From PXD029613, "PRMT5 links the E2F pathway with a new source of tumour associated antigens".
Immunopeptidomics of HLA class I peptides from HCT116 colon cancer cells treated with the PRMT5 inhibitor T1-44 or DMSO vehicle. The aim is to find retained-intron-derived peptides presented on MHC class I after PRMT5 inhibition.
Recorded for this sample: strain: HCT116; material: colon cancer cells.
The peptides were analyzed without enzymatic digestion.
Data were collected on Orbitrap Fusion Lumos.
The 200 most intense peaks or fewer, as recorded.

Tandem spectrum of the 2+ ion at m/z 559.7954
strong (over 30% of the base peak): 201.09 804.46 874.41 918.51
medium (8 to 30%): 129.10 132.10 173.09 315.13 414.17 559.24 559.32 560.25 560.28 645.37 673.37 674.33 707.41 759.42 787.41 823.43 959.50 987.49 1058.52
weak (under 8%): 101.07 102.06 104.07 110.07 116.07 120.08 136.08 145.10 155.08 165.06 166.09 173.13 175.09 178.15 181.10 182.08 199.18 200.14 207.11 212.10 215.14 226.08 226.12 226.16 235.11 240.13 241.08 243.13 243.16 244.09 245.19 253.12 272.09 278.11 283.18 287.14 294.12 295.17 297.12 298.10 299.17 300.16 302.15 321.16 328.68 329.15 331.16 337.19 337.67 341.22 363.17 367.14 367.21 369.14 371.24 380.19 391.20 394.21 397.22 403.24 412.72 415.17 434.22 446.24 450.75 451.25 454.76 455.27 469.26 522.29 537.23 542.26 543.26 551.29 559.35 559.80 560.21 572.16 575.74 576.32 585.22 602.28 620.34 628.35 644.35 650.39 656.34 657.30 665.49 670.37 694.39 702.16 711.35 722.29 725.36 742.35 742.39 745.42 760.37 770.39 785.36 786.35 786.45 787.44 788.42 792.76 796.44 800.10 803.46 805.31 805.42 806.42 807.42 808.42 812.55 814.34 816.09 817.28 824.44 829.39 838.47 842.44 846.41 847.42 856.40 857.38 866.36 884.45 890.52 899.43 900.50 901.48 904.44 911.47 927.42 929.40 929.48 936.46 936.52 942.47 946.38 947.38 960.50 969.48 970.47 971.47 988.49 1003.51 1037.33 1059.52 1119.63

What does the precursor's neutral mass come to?
It comes to 1117.576 Da, via (m/z − 1.00728) × 2.

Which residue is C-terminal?
Leucine or isoleucine (L/I).

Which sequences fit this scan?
{"AENPGKYNIL": "99%"}

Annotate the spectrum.
102.06 [immonium E] | 132.10 [y1] | 136.08 [immonium Y] | 155.08 [int. PG] | 173.09 [a2] | 201.09 [b2] | 212.10 [int. NP] | 226.08 [int. EN-H2O] | 244.09 [int. EN] | 245.19 [y2] | 278.11 [int. YN] | 283.18 [int. PGK] | 287.14 [a3] | 297.12 [b3-H2O] | 298.10 [b3-NH3] | 315.13 [b3] | 341.22 [y3-H2O] | 391.20 [int. YNI] | 397.22 [int. NPGK] | 446.24 [int. PGKY] | 451.25 [y8-NH3^2] | 522.29 [y4] | 551.29 [precursor-NH3^2] | 559.80 [precursor^2] | 560.28 [int. PGKYN] | 650.39 [y5] | 673.37 [int. PGKYNI] | 707.41 [y6] | 742.35 [b7-H2O] | 760.37 [b7] | 787.44 [y7-NH3] | 804.46 [y7] | 846.41 [a8] | 847.42 [a8 M+1] | 856.40 [b8-H2O] | 857.38 [b8-NH3] | 874.41 [b8] | 901.48 [y8-NH3] | 918.51 [y8] | 959.50 [a9] | 960.50 [a9 M+1] | 969.48 [b9-H2O] | 970.47 [b9-NH3] | 971.47 [b9-NH3 M+1] | 987.49 [b9] | 988.49 [b9 M+1]

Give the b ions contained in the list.
b2, b3, b7, b8 and b9.

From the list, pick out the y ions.
y1, y2, y4, y5, y6, y7 and y8.

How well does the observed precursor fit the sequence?
With a calculated m/z of 559.7957, the error comes to -0.5 ppm.

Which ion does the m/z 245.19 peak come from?
m/z 245.19 is due to y2, that is, the last 2 residues (IL), charge 1+.